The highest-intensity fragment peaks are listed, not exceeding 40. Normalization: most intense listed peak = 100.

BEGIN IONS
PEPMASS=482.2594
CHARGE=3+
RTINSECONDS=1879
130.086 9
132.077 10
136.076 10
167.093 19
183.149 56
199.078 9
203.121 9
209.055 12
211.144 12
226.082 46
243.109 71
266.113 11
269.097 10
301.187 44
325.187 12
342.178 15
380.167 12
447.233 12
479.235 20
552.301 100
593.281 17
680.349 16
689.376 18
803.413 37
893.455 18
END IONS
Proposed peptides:
1. NQVPINVH(cam)ANPGK	40%
2. another sequence or form	60%
What each peak is:
- y3+, 301.187
- y6+, 680.349
- y8+, 893.455
- y8++, 447.233
- y10++, 552.301
- b2+, 243.109
- b3+, 342.178
- y1-NH3+, 130.086
- b2-NH3+, 226.082
- int. PI-CO, 183.149
- int. PI, 211.144
- int. QVP, 325.187
- int. H(cam)AN, 380.167
- int. NVH(cam)A, 479.235
- int. PINVH(cam)A, 689.376

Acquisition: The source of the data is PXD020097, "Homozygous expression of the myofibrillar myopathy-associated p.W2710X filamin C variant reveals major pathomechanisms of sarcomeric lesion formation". Sample: Mus musculus. The sample: material: soleus muscle fiber sarcoplasm, laser-microdissected; extract: tryptic digest. Peptides were produced with trypsin as the protease. Instrument for these spectra: Q Exactive.